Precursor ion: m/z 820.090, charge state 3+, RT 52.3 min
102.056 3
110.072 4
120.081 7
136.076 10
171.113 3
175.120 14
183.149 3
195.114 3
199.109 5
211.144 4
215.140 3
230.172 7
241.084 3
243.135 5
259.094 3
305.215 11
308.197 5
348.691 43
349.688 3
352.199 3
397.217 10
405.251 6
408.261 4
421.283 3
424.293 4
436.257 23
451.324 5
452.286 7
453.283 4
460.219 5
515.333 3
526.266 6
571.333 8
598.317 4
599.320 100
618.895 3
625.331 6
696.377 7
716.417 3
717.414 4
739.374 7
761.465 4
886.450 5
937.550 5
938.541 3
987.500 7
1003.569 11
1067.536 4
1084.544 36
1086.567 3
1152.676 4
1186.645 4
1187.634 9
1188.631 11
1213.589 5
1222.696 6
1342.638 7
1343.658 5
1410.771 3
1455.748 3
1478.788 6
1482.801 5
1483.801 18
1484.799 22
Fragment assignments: 175.120 [y1], 526.266 [y4], 625.331 [y5], 739.374 [y6], 886.450 [y7], 987.500 [y8], 1084.544 [y9], 1213.589 [y10], 1342.638 [y11], 436.257 [b1], 599.320 [b2], 696.377 [b3], 1003.569 [b6], 1067.536 [y9-17], 408.261 [a1], 571.333 [a2], 171.113 [internal PT-28], 183.149 [internal PL-28], 195.114 [internal PP], 199.109 [internal PT], 211.144 [internal PL], 215.140 [internal IE-28], 241.084 [internal EE-18], 243.135 [internal IE], 259.094 [internal EE], 308.197 [internal PPL], 405.251 [internal PPPL], 421.283 [internal PPLI], 460.219 [internal PTFN], 102.056 [imm(E)], 120.081 [imm(F)], 136.076 [imm(Y)], 305.215 [whole tag]
Sequence: (tmtpro)-MYPPPLIEEPTFNVSYTR
Confidence in the match: 90%
Modifications: a TMTpro tag on the N-terminus; Molecular formula: C108[13C]7H173N23[15N]2O32S; Calculated monoisotopic mass: 2457.2575 Da; Bonds covered: 13 of 17; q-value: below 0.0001; From protein: WW domain binding protein VOPP1 (Vopp1, Q8R1C3); Organism: Mus musculus; Order not shown by the fragments: P4-L6, S15-T17

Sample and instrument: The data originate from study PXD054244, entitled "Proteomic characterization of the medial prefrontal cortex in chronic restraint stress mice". The sample derives from Mus musculus. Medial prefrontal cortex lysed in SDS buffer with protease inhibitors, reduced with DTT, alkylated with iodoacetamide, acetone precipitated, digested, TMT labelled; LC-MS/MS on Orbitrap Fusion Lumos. Sample conditions: material: medial prefrontal cortex. Cleaved with trypsin. Acquisition instrument: Orbitrap Fusion Lumos.